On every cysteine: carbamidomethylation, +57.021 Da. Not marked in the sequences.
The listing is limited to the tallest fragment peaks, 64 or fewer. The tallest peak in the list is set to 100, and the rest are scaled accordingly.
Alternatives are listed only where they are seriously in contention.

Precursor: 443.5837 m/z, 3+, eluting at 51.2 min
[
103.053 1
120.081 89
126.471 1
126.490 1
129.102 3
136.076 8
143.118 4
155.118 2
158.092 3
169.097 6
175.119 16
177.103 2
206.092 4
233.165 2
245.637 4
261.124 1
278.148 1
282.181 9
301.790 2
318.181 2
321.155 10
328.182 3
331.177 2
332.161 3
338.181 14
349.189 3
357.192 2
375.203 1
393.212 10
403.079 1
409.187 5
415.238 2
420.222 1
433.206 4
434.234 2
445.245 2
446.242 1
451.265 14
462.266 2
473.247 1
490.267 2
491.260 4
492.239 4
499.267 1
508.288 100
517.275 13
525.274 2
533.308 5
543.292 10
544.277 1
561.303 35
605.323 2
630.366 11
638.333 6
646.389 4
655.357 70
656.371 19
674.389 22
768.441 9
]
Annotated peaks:
* 508.29 = y4
* 120.08 = F immonium
* 655.36 = y5
* 561.30 = b5
* 674.39 = b6
* 656.37 = b6-H2O
* 175.12 = y1
* 451.27 = y3
* 338.18 = y2
* 321.16 = y2-NH3
* 393.21 = b3
* 543.29 = b5-H2O
* 768.44 = y6
* 282.18 = internal-PAL
* 136.08 = Y immonium
* 169.10 = internal-PA
* 638.33 = y5-NH3
* 533.31 = a5
* 245.64 = b4++
* 646.39 = a6
* 433.21 = internal-TYPA
* 491.26 = y4-NH3
* 332.16 = internal-YPA
* 328.18 = y5++
* 158.09 = y1-NH3
* 445.25 = internal-YPAL
* 490.27 = b4
* 318.18 = internal-LFG
* 544.28 = b5-NH3
* 375.20 = b3-H2O
* 261.12 = internal-YP
Peptide call: KTYPALFGLYR, 0.99
Modifications: none | Precursor mass error: +0.3 ppm | Explained intensity: 86% | Bond coverage: 8 of 10 | Protein: Glucose-6-phosphate 1-dehydrogenase (SMACR_04606, A0A8S8ZYY3) | Observed mass: 1327.729 Da | Order taken from the database: K1-Y3

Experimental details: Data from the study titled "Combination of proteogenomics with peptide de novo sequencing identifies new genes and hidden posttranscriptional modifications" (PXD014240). The sample originates from Sordaria macrospora. Conditions of this sample: strain: R19027 (wild type); genotype: wild type; genome: PRJNA391581; material: mycelium; time: 7 days; medium: BMM liquid medium; method: trypsin digestion, pH 8. Digestion protease: trypsin.